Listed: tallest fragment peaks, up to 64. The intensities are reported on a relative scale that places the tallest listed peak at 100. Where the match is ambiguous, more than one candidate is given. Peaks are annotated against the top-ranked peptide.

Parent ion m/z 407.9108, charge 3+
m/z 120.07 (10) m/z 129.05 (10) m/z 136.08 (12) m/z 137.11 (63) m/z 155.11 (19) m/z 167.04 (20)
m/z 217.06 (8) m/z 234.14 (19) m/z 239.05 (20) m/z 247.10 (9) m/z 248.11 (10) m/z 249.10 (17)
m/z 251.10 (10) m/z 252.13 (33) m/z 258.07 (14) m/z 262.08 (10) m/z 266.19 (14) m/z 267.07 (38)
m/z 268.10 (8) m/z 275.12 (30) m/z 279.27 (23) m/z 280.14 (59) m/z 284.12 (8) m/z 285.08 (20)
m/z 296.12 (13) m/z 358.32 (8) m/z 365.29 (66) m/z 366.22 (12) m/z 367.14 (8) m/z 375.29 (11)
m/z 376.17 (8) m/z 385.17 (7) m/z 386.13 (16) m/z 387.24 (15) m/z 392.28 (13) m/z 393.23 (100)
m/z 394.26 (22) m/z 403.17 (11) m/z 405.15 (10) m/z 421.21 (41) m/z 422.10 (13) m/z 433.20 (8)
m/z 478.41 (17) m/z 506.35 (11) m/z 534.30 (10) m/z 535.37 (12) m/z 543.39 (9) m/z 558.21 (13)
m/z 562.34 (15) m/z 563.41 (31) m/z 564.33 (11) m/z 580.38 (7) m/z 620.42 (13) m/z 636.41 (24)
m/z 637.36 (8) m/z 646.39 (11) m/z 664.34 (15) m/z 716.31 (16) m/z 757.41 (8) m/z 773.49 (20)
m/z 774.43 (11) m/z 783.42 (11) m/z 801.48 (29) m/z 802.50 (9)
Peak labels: 155.11 y1+, 284.12 y2+, 421.21 y3+, 558.21 y4+, 716.31 y6+, 280.14 b2+, 393.23 b3+, 506.35 b4+, 563.41 b5+, 664.34 b6+, 801.48 b7+, 534.30 b9++, 137.11 y1-H2O+, 267.07 y2-NH3+, 403.17 y3-H2O+, 375.29 b3-H2O+, 646.39 b6-H2O+, 783.42 b7-H2O+, 252.13 a2+, 365.29 a3+, 394.26 b3+ M+1, 422.10 y3+ M+1, 564.33 b5+ M+1, 802.50 b7+ M+1
Peptide candidates:
1. R(+10.01)IILGTHHEK(+8.01) (99%)
PTMs: a heavy SILAC label on R1 and a heavy SILAC label on K10; Calculated mass: 1220.7109 Da; Precursor error: -0.2 ppm; Share of listed intensity explained: 55%; Protein: Huntingtin-interacting protein 1-related protein (HIP1R, O75146); Residues the ladder does not order: R1-I2

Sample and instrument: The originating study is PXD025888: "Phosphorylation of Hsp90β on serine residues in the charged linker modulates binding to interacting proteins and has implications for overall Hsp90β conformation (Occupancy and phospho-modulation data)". The sample was prepared from Homo sapiens. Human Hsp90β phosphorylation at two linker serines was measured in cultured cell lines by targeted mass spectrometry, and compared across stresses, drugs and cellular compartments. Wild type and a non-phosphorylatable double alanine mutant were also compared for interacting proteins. MS instrument: Orbitrap Fusion. The fragment scans are low resolution (about ±0.5 m/z).